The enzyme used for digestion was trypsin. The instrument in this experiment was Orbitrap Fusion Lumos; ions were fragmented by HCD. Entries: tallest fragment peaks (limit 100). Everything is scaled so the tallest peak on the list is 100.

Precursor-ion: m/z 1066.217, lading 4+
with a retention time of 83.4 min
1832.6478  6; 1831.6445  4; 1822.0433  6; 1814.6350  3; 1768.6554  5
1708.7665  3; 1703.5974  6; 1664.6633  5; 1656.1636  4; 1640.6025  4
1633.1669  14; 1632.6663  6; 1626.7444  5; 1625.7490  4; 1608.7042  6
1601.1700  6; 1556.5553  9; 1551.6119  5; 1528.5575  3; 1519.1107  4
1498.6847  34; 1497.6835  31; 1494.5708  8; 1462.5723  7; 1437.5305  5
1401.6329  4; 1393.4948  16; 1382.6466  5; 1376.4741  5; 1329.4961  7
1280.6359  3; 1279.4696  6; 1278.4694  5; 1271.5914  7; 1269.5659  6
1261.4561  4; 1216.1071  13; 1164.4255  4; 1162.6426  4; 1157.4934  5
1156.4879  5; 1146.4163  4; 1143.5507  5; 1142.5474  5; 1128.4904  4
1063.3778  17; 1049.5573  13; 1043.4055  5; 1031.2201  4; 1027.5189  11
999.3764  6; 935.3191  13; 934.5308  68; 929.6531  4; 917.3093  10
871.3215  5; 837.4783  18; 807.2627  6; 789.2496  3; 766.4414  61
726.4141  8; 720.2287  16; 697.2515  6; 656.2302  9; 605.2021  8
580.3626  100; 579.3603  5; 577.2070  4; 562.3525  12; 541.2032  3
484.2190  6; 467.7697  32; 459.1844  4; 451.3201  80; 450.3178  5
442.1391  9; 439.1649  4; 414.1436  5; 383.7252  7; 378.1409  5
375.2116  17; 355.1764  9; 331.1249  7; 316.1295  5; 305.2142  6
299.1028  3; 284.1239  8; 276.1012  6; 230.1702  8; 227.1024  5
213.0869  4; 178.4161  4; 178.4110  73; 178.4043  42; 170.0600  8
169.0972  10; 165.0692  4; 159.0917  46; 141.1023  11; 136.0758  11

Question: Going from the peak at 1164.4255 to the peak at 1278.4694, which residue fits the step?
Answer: Spacing 114.0439 -> asparagine (N), residue mass 114.0429.

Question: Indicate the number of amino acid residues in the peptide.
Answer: 31 amino acid residues.

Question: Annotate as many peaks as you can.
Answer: 136.0758 (imm. Y), 141.1023 (int. PA-CO), 159.0917 (imm. W), 169.0972 (int. PA), 213.0869 (int. DP), 227.1024 (int. PE), 276.1012 (int. M(ox)Q), 284.1239 (int. DPA), 305.2142 (intact tag), 316.1295 (int. WE), 331.1249 (int. DSQ), 355.1764 (int. PAW), 375.2116 (y_3-NH3^2), 378.1409 (b_3-CH4SO), 383.7252 (y_3^2), 414.1436 (a_3), 439.1649 (int. YM(ox)Q), 442.1391 (b_3), 451.3201 (y_1), 459.1844 (int. DSQQ), 467.7697 (y_5^2), 484.2190 (int. PAWE), 541.2032 (b_4-CH4SO), 562.3525 (y_2-H2O), 577.2070 (a_4), 580.3626 (y_2), 605.2021 (b_4), 656.2302 (b_5-CH4SO), 697.2515 (b_11^2), 720.2287 (b_5), 766.4414 (y_3), 789.2496 (b_6-H2O), 807.2627 (b_6), 837.4783 (y_4), 871.3215 (b_7-CH4SO), 917.3093 (b_7-H2O), 934.5308 (y_5), 935.3191 (b_7), 999.3764 (b_8-CH4SO), 1049.5573 (y_6), 1063.3778 (b_8), 1146.4163 (b_9-H2O), 1162.6426 (y_7), 1164.4255 (b_9), 1216.1071 (y_17^2), 1278.4694 (b_10), 1279.4696 (b_10 M+1), 1329.4961 (b_11-CH4SO), 1376.4741 (b_11-NH3), 1393.4948 (b_11), 1437.5305 (b_22^2), 1528.5575 (a_12), 1556.5553 (b_12), 1656.1636 (b_26-NH3^2), 1664.6633 (b_26^2), 1703.5974 (b_13), 1814.6350 (b_14-NH3), 1831.6445 (b_14), 1832.6478 (b_14 M+1)

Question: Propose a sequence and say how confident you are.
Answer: {"(ac)-M(ox)DHYDSQQTNDYM(ox)QPEEDWDRDLLLDPAWEK(tmtpro)": "99%"}

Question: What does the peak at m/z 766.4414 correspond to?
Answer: m/z 766.4414 is due to y_3, that is, the last 3 residues (WEK), charge 1+.

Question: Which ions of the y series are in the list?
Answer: y1, y2, y3, y4, y5, y6, y7 and y17.

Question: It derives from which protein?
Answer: Alpha-actinin-1 (ACTN1, P12814), residues 1 to 31.

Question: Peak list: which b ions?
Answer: b3, b4, b5, b6, b7, b8, b9, b10, b11, b12, b13, b14, b22 and b26.